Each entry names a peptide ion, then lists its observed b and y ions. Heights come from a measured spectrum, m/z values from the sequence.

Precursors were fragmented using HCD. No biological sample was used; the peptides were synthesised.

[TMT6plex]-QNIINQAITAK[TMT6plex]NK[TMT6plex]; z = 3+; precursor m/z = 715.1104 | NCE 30
358.229 0.50 b1
376.276 0.59 y1
424.292 0.09 y3++
459.810 0.28 y4++
472.272 0.31 b2
490.319 0.41 y2
510.334 0.66 y5++
566.876 0.34 y6++
585.356 0.66 b3
602.395 0.19 y7++
666.424 0.12 y8++
698.440 0.56 b4
723.446 0.41 y9++
779.988 0.72 y10++
812.483 0.25 b5
827.506 0.59 b11++
836.530 0.25 y11++
847.577 0.31 y3
884.528 0.44 b12++
893.551 1.00 y12++
918.614 0.34 y4
940.541 0.25 b6
1011.578 0.44 b7
1019.661 0.81 y5
1124.662 0.28 b8
1132.745 0.25 y6
1203.782 0.12 y7
1225.710 0.12 b9

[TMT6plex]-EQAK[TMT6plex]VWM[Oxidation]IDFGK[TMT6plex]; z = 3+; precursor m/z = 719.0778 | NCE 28
359.213 0.19 b1
376.276 0.12 y1
433.297 0.31 y2
458.287 0.31 b4++
487.271 0.09 b2
507.821 0.69 b5++
558.308 0.03 b3
580.366 0.91 y3
600.861 0.75 b6++
674.378 0.81 b7++
695.393 0.59 y4
730.920 0.44 b8++
788.434 1.00 b9++
799.462 0.06 y9++
808.477 0.34 y5
834.981 0.09 y10++
861.968 0.09 b10++
890.479 0.06 b11++
899.010 0.12 y11++
955.512 0.12 y6
1014.635 0.03 b5
1141.591 0.06 y7

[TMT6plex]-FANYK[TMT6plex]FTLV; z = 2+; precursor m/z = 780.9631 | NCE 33
231.170 0.04 y2
377.239 0.24 b1
448.276 0.13 b2
541.824 0.29 b5++
562.319 0.12 b3
615.358 0.41 b6++
665.882 1.00 b7++
722.424 0.78 b8++
725.382 0.11 b4
836.544 0.09 y5
999.608 0.07 y6
1082.640 0.03 b5
1113.651 0.08 y7
1184.688 0.16 y8

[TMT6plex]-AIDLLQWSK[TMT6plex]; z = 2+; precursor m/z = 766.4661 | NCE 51
301.207 0.47 b1
376.276 0.08 y1
414.291 0.13 b2
463.308 0.10 y2
529.318 1.00 b3
642.402 0.14 b4
649.387 0.03 y3
755.486 0.04 b5
883.545 0.01 b6

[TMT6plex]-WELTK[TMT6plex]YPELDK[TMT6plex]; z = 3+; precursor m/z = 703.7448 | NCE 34
376.276 1.00 y1
415.745 0.09 y5++
416.250 0.27 b1
491.303 0.18 y2
545.292 0.27 b2
558.845 0.59 b5++
604.387 0.23 y3
640.376 0.86 b6++
658.376 0.14 b3
675.905 0.14 y7++
726.429 0.14 y8++
733.429 0.09 y4
753.424 0.18 b8++
759.424 0.05 b4
782.971 0.18 y9++
830.482 0.50 y5
847.492 0.14 y10++
867.479 0.27 b10++
993.545 0.09 y6